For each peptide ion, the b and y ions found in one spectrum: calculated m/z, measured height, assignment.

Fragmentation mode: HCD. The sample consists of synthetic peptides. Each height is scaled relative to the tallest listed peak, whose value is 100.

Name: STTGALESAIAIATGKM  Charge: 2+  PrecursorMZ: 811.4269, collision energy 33
- 150.058, 2% = y1
- 189.087, 18% = b2
- 278.153, 17% = y2
- 290.135, 1% = b3
- 335.175, 34% = y3
- 347.156, 10% = b4
- 418.193, 28% = b5
- 436.222, 54% = y4
- 507.260, 100% = y5
- 531.277, 8% = b6
- 620.344, 37% = y6
- 638.352, 4% = y13²⁺
- 660.320, 8% = b7
- 691.381, 51% = y7
- 747.352, 3% = b8
- 804.465, 27% = y8
- 818.389, 4% = b9
- 875.502, 24% = y9
- 931.473, 4% = b10
- 962.534, 59% = y10
- 1002.510, 5% = b11
- 1091.577, 70% = y11
- 1186.631, 4% = b13
- 1204.661, 48% = y12
- 1275.698, 11% = y13
- 1332.719, 19% = y14
- 1433.767, 8% = y15

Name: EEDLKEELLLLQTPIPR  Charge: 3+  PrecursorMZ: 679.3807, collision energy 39
- 175.119, 14% = y1
- 241.658, 10% = y4²⁺
- 259.092, 9% = b2
- 272.172, 50% = y2
- 356.211, 3% = y6²⁺
- 374.119, 11% = b3
- 385.256, 6% = y3
- 482.309, 100% = y4
- 487.203, 7% = b4
- 493.737, 2% = b8²⁺
- 583.356, 61% = y5
- 615.298, 7% = b5
- 711.415, 72% = y6
- 744.341, 7% = b6
- 824.499, 46% = y7
- 873.384, 15% = b7
- 937.583, 20% = y8
- 986.468, 24% = b8
- 1050.667, 3% = y9
- 1099.552, 18% = b9
- 1212.636, 6% = b10

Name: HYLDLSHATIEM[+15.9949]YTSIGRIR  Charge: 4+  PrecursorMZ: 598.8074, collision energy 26
- 301.130, 33% = b2
- 433.711, 67% = b7²⁺
- 469.230, 50% = b8²⁺
- 519.754, 33% = b9²⁺
- 529.241, 33% = b4
- 555.291, 33% = y14³⁺
- 621.319, 17% = y10²⁺
- 621.996, 50% = y16³⁺
- 677.861, 33% = y11²⁺
- 698.033, 67% = y18³⁺
- 728.385, 83% = y12²⁺
- 729.357, 33% = b6
- 752.388, 83% = y19³⁺
- 763.903, 100% = y13²⁺

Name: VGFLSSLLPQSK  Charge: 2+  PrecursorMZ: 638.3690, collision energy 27
- 147.113, 2% = y1
- 157.097, 5% = b2
- 234.145, 6% = y2
- 304.166, 54% = b3
- 362.203, 2% = y3
- 417.250, 10% = b4
- 459.256, 100% = y4
- 486.790, 1% = y9²⁺
- 504.282, 4% = b5
- 560.324, 3% = y10²⁺
- 572.340, 28% = y5
- 591.314, 2% = b6
- 685.424, 16% = y6
- 704.398, 6% = b7
- 772.456, 36% = y7
- 817.482, 6% = b8
- 859.488, 89% = y8
- 972.572, 25% = y9
- 1119.641, 3% = y10
- 1176.662, 9% = y11

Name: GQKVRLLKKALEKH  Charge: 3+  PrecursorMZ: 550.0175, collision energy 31
- 156.077, 100% = y1
- 186.087, 7% = b2
- 284.172, 8% = y2
- 285.180, 1% = b5²⁺
- 363.219, 7% = y6²⁺
- 398.264, 3% = b7²⁺
- 413.214, 2% = y3
- 427.266, 2% = y7²⁺
- 462.311, 13% = b8²⁺
- 526.359, 16% = b9²⁺
- 561.877, 7% = b10²⁺
- 597.336, 16% = y5
- 618.419, 12% = b11²⁺
- 667.935, 6% = y11²⁺
- 682.940, 33% = b12²⁺
- 725.430, 10% = y6
- 731.983, 17% = y12²⁺
- 746.988, 91% = b13²⁺
- 795.520, 9% = b7
- 853.525, 3% = y7
- 923.615, 14% = b8
- 1051.710, 4% = b9
- 1122.747, 2% = b10
- 1235.831, 2% = b11

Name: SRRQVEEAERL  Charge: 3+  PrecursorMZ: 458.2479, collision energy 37
- 132.102, 13% = y1
- 200.624, 45% = b3²⁺
- 244.140, 9% = b2
- 244.645, 3% = y4²⁺
- 264.654, 23% = b4²⁺
- 288.203, 36% = y2
- 314.188, 8% = b5²⁺
- 378.709, 44% = b6²⁺
- 400.242, 38% = b3
- 417.246, 27% = y3
- 443.230, 88% = b7²⁺
- 478.749, 55% = b8²⁺
- 488.283, 86% = y4
- 543.270, 100% = b9²⁺
- 565.302, 22% = y9²⁺
- 617.325, 94% = y5
- 746.368, 60% = y6
- 845.436, 14% = y7
- 956.491, 3% = b8
- 973.495, 6% = y8
- 1085.533, 3% = b9

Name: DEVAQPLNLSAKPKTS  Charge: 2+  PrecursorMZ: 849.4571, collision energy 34
- 207.098, 3% = y2
- 245.077, 100% = b2
- 335.193, 4% = y3
- 344.145, 69% = b3
- 415.182, 26% = b4
- 432.245, 20% = y4
- 543.241, 2% = b5
- 560.340, 10% = y5
- 578.340, 12% = y11²⁺
- 631.377, 4% = y6
- 718.409, 9% = y7
- 831.493, 4% = y8
- 945.536, 5% = y9
- 1058.620, 2% = y10
- 1155.673, 26% = y11
- 1354.769, 1% = y13